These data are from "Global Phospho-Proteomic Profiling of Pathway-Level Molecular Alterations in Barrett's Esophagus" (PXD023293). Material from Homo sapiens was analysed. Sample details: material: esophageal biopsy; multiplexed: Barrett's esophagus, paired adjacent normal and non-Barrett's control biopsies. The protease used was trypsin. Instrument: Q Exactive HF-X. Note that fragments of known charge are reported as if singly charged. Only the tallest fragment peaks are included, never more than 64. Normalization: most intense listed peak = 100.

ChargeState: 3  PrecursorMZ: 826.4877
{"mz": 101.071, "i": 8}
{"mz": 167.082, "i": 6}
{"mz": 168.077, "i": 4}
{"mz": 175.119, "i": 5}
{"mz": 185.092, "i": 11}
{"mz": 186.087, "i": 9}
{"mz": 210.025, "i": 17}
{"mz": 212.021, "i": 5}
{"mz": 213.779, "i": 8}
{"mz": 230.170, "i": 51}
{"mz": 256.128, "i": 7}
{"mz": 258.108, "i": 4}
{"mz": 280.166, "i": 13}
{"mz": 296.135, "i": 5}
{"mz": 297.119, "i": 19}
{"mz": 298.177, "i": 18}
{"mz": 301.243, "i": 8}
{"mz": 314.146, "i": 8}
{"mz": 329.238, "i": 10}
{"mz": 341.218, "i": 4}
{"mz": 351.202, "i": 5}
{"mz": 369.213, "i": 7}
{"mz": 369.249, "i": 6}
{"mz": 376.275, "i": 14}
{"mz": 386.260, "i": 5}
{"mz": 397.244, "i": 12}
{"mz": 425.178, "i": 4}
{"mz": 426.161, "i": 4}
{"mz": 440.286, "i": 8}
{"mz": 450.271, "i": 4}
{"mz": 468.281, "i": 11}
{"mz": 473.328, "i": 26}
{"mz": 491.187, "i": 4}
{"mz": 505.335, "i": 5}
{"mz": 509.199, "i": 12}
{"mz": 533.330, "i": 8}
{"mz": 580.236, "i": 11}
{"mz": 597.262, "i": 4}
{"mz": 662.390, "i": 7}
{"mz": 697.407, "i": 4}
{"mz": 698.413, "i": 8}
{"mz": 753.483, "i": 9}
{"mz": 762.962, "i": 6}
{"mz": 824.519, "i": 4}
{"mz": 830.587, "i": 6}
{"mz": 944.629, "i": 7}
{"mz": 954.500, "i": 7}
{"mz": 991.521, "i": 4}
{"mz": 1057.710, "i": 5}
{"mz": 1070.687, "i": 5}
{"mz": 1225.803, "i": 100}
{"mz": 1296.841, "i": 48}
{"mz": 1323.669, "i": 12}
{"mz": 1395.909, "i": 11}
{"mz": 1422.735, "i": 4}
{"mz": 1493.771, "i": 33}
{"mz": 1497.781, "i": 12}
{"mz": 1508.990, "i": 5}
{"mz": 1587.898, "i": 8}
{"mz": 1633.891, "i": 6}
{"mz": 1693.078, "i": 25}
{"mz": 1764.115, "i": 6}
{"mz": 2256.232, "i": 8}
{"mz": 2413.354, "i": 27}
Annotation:
- a1, 101.071
- PS-H2O internal, 167.082
- b2-H2O, 168.077
- PS internal, 185.092
- b2, 186.087
- cleaved tag, 230.170
- APS internal, 256.128
- QE internal, 258.108
- PSL-H2O internal, 280.166
- b3-H2O, 296.135
- b3-NH3, 297.119
- PSL internal, 298.177
- b3, 314.146
- APSL internal, 369.213
- y1, 376.275
- PSLV internal, 397.244
- b4-H2O, 425.178
- b4-NH3, 426.161
- PSLVA internal, 468.281
- y2, 473.328
- b6-H2O, 597.262
- PALNK[TMT6plex] internal, 753.483
- y3, 830.587
- y4, 944.629
- y5, 1057.710
- y7, 1225.803
- y8, 1296.841
- y9, 1395.909
- y10, 1508.990
- y12, 1693.078
- y13, 1764.115
Shortlist:
  QGQETAVAPSLVAPALNK[TMT6plex]PK[TMT6plex] - 99%
Mods: a TMT 6/10/11-plex tag on K18 and a TMT 6/10/11-plex tag on K20; Theoretical neutral mass: 2476.4419 Da; Bonds covered: 13 of 19; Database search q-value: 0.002; Source protein: Microtubule-associated protein RP/EB family member 1 (MAPRE1, Q15691); Residues: 131-150; Measured neutral mass: 2476.441 Da